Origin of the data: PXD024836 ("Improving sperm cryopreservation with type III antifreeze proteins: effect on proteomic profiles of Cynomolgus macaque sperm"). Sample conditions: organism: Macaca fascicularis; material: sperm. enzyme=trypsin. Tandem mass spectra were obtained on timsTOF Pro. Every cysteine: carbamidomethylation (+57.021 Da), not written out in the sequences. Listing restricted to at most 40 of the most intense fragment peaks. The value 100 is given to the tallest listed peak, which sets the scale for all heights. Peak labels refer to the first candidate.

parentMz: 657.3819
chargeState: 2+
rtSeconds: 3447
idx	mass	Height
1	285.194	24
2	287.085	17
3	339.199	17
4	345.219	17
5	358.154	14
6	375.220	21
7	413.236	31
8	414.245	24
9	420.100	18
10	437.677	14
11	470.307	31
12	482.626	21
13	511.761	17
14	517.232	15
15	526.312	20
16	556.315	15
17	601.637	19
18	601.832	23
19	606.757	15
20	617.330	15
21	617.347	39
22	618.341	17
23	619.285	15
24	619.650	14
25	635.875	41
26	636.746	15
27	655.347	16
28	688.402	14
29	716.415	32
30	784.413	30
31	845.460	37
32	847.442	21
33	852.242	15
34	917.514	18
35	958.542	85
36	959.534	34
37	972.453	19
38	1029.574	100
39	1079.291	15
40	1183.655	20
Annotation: 375.220 (y3), 617.347 (y5), 716.415 (y6), 845.460 (y7), 958.542 (y8), 1029.574 (y9), 285.194 (b2), 1183.655 (y10-NH3), 339.199 (b3-NH3), 413.236 (int. ALEV)
Peptide candidates:
- IK[Carbamyl]ALEVLEEVK - 90%
PTMs: carbamylation on K2
Formula: C59H104N14O19
Precursor error: -8.3 ppm
Bonds covered: 6 of 10
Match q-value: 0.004
Order taken from the database: I1-K2, L7-E8, E9-K11